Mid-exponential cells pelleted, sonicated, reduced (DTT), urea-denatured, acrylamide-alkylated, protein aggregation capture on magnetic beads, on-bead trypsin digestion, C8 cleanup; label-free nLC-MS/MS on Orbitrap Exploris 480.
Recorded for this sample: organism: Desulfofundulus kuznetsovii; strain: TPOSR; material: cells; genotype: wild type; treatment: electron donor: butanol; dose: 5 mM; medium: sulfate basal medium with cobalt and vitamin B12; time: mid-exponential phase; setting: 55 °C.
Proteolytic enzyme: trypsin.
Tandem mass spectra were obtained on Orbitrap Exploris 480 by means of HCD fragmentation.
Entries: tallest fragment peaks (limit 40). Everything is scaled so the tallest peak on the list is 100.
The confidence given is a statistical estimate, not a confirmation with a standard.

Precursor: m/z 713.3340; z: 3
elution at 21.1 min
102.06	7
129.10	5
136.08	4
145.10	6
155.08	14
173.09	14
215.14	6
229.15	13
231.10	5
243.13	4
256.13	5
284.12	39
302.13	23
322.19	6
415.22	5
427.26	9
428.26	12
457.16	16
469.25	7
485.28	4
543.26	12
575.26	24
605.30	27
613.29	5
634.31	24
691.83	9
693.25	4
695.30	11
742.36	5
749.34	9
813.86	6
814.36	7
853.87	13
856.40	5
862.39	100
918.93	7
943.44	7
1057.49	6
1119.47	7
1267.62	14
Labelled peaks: imm E = 102.06 | a2 = 145.10 | b2-H2O = 155.08 | b2 = 173.09 | int. EL-CO = 215.14 | int. TE = 231.10 | int. EL = 243.13 | b3-H2O = 284.12 | b3 = 302.13 | y2 = 322.19 | b4 = 415.22 | int. PEDD = 457.16 | y5 = 605.30 | y11++ = 634.31 | y12++ = 691.83 | y6 = 742.36 | y13++ = 749.34 | y14++ = 813.86 | y14++ 13C = 814.36 | y15-NH3++ = 853.87 | y7 = 856.40 | y15++ = 862.39 | y16++ = 918.93 | y8 = 943.44 | y9 = 1057.49 | y11 = 1267.62
Call: ATELPEDDPLNSNHPGEFR (confidence 99%)
Mods: none | Formula: C91H136N26O34 | Error: +4.2 ppm | Bond coverage: 13 of 18